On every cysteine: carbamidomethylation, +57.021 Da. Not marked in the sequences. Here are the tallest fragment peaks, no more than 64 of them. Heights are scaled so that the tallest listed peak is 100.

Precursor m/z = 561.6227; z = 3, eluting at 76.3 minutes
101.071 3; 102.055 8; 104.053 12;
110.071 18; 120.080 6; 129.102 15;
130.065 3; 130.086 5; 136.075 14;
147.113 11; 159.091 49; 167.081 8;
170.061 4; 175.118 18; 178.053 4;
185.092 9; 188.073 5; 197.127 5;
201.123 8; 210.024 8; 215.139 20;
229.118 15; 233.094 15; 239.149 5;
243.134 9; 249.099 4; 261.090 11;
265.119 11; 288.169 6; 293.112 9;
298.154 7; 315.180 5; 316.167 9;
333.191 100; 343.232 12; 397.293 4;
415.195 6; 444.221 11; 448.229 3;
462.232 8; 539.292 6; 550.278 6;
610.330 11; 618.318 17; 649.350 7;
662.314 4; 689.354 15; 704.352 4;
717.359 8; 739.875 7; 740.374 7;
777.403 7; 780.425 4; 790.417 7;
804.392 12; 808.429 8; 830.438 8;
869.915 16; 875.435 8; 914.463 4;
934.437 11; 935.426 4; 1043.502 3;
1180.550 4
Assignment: VRPGEAPTWASLQDR
Assignment confidence: good, 90%
Competing matches: -
Calculated monoisotopic mass: 1681.8536 Da
Intensity explained: 24%
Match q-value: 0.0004
Order taken from the database: V1-E5, P7-T8, S11-D14
Peak assignments: y1 (175.118) | y5 (618.318) | y6 (689.354) | y7 (875.435) | b5 (539.292) | b6 (610.330) | b8 (808.429) | b2-NH3 (239.149) | b2-NH3(2+) (120.080) | b8-H2O (790.417) | Q immonium (101.071) | E immonium (102.055) | W immonium (159.091)

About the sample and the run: Taxonomy: Sus scrofa domesticus. For digestion, trypsin was used. Fragment spectra were generated by HCD and measured on Q Exactive HF.